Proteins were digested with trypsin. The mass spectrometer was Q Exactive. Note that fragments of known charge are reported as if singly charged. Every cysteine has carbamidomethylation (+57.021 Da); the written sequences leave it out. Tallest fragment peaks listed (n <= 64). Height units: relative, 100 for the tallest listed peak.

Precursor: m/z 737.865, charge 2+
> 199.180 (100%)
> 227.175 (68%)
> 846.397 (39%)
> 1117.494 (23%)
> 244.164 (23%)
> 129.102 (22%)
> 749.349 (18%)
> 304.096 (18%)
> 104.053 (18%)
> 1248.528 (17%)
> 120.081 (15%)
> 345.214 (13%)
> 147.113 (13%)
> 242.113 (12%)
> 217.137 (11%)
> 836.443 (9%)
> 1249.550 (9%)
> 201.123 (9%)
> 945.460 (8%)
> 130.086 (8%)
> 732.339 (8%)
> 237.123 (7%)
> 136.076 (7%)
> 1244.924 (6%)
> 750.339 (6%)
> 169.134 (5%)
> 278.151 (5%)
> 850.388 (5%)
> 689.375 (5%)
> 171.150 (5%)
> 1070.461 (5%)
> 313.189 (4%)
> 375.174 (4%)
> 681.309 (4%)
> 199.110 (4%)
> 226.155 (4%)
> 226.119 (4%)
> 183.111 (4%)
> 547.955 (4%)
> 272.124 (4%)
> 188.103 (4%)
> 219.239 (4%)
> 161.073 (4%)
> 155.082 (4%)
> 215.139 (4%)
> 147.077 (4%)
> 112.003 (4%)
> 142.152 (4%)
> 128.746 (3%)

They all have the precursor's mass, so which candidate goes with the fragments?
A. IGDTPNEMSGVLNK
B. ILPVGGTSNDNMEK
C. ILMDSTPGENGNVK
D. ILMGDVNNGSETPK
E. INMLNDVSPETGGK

Option D.

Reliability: 0.99
Peaks accounted for: 147.113 y1, 244.164 y2, 345.214 y3, 732.339 y7, 846.397 y8, 945.460 y9, 1117.494 y11, 1248.528 y12, 681.309 y13^2, 227.175 b2, 129.102 y1-H2O, 130.086 y1-NH3, 226.155 y2-H2O, 199.180 a2, 272.124 int. GDV, 304.096 int. MGD, 104.053 immonium M